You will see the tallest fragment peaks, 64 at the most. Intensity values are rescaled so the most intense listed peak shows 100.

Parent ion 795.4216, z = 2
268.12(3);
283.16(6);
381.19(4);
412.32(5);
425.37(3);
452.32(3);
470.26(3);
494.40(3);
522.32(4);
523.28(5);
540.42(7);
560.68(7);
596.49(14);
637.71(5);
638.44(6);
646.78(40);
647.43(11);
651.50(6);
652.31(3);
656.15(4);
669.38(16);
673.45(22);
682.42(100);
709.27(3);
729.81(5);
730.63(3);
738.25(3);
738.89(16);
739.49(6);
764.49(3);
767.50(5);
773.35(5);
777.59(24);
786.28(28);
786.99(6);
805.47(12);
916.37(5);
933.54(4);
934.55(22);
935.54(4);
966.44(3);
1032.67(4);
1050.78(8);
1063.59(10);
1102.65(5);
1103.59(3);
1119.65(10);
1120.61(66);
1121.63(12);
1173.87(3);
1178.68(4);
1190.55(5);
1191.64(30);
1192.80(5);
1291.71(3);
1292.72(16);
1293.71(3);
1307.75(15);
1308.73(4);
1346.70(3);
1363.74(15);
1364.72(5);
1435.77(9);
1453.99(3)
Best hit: LLATAGEEK[+8.0142]EQEGAK[+8.0142] 0.99
Modified residues: a heavy SILAC label on K9 and a heavy SILAC label on K15
Precursor error: +0.5 ppm
Share of listed intensity explained: 77%
Species: Staphylococcus aureus
Marked peaks: y(13)²⁺ = 682.42, y(10) = 1120.61, y(12)²⁺ = 646.78, y(11) = 1191.64, parent-H2O²⁺ = 786.28, y(8) = 934.55, y(13)-H2O²⁺ = 673.45, y(12) = 1292.72, y(14)²⁺ = 738.89, y(6) = 669.38, y(13) = 1363.74, b(12) = 1307.75, y(11)²⁺ = 596.49, y(10)+i = 1121.63, y(7) = 805.47, y(9) = 1063.59, b(14) = 1435.77, b(10) = 1050.78, y(5) = 540.42, y(3) = 283.16, b(7)-H2O = 638.44, b(8)-H2O = 767.50, y(10)-H2O = 1102.65, b(13) = 1364.72, y(11)+i = 1192.80, y(4) = 412.32, y(8)+i = 935.54, b(10)-H2O = 1032.67, y(5)-H2O = 522.32, b(11) = 1178.68, b(12)+i = 1308.73, b(5) = 470.26, y(12)+i = 1293.71, b(5)-H2O = 452.32

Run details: The biological source of the sample is Staphylococcus aureus subsp. aureus str. Newman. Peptides were generated by digestion with trypsin. Frag. method: CID. Fragment masses are of low resolution, good to about 0.5 m/z.